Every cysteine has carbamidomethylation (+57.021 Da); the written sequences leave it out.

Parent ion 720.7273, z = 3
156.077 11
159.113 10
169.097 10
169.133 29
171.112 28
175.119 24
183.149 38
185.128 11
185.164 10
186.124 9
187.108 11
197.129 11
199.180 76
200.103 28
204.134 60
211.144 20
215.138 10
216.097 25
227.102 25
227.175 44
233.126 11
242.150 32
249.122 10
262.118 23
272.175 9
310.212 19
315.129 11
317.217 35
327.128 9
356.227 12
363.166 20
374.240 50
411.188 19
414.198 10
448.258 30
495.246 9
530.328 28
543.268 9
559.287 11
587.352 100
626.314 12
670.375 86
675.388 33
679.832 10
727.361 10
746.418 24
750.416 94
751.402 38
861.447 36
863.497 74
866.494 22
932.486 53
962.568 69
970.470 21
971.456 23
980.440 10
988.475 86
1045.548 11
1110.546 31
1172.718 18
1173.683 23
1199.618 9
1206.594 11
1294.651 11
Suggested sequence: VSEGGPVTFNPLVLYGGVGLGK
Reliability: 99%
Lower-ranked matches: none close
Modified residues: none | Theoretical neutral mass: 2159.1627 Da | Precursor error: -1.2 ppm | From protein: Chromosomal replication initiator protein DnaA (dnaA, Q5LWV4) | Order not fixed by the main ion series: V1-S2, E3-V7, F9-N10, P11-L12, G17-V18, G21-K22
Ions assigned: 159.113 [y3++] | 169.097 [b2-H2O] | 169.133 [internal PV-CO] | 171.112 [internal GL] | 183.149 [internal PL-CO] | 186.124 [y2-H2O] | 187.108 [b2] | 197.129 [internal PV] | 204.134 [y2] | 211.144 [internal PL] | 249.122 [internal TF] | 262.118 [internal FN] | 310.212 [internal PLV] | 317.217 [y3] | 356.227 [y4-H2O] | 363.166 [internal TFN] | 374.240 [y4] | 530.328 [y6] | 559.287 [internal PVTFN] | 587.352 [y7] | 626.314 [b7] | 727.361 [b8] | 750.416 [y8] | 863.497 [y9] | 962.568 [y10] | 970.470 [b10-H2O] | 971.456 [b10-NH3] | 988.475 [b10]
Further peaks fit a co-eluting peptide: ILEGFKPEYESTVSQQLADAGAVMLGK [z=4] - 227.175 [b2] | 448.258 [y4] | 675.388 [y7] | 746.418 [y8] | 861.447 [y9] | 932.486 [y10]

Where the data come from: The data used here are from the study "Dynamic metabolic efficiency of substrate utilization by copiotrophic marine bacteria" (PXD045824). Species in the dataset: Alteromonas macleodii and Ruegeria pomeroyi DSS-3. Conditions of this sample: strain: DSS-3; material: cells; medium: acetate. Digested with trypsin. Measurements were performed with Orbitrap Fusion as the instrument.